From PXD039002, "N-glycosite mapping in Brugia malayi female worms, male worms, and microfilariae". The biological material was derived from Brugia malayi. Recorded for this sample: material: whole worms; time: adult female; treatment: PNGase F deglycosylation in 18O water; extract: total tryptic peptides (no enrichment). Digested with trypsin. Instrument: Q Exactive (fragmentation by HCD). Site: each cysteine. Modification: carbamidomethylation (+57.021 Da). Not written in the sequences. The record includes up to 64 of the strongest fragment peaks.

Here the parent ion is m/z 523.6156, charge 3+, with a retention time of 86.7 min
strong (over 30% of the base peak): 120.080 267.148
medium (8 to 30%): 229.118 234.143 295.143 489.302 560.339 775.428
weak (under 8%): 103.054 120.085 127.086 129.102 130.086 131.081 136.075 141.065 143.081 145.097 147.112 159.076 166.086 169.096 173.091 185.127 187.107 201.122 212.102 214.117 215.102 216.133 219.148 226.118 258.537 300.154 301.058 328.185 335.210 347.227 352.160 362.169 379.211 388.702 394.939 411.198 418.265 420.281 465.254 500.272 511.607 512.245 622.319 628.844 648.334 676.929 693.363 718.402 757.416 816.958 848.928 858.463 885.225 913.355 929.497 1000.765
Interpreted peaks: 147.112 y1 +K | 234.143 y2 +S | 347.227 y3 +I | 418.265 y4 +A | 489.302 y5 +A | 560.339 y6 +A | 718.402 y8 +GT | 775.428 y9 +G | 295.143 b2 +FF | 622.319 b5 +VDL | 693.363 b6 +A | 129.102 y1-H2O | 130.086 y1-NH3 | 216.133 y2-H2O | 201.122 y4-NH3++ | 757.416 y9-H2O | 379.211 y9-H2O++ | 858.463 y10-H2O | 929.497 y11-H2O | 465.254 y11-H2O++ | 628.844 y14-H2O++ | 267.148 a2 | 131.081 internal TG-CO | 141.065 internal TG-H2O | 143.081 internal AA | 145.097 internal AT-CO | 159.076 internal TG | 173.091 internal AT | 185.127 internal LA | 187.107 internal VD-CO | 214.117 internal AAA | 215.102 internal VD | 229.118 internal DL | 300.154 internal DLA | 328.185 internal VDL | 362.169 internal FVD | 120.080 F immonium
Possible sequences:
1. FFVDLATGGTAAAISK (prob. 0.99)
Modifications: none
Calculated monoisotopic mass: 1567.8246 Da
Error: +0.2 ppm
Share of listed intensity explained: 85%
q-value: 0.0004
Protein: ADP/ATP translocase (Bm6046, A0A0H5S8N9)
Protein positions: 23-38
Observed mass: 1567.825 Da
Order not fixed by the main ion series: V3-L5, G9-T10